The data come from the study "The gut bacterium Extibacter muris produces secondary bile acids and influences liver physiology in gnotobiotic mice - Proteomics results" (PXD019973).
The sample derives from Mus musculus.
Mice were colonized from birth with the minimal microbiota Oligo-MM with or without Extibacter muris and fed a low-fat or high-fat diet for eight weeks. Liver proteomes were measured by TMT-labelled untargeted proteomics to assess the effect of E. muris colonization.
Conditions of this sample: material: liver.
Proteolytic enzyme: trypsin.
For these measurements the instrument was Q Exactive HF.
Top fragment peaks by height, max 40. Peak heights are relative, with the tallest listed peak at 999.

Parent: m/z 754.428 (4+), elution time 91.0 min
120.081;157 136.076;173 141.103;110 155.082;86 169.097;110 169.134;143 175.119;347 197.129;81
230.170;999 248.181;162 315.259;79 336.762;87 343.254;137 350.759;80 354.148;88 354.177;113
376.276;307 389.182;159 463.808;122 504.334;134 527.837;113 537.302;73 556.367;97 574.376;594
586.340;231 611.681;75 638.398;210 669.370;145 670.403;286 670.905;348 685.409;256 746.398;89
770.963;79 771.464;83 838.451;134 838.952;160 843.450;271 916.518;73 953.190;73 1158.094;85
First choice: none found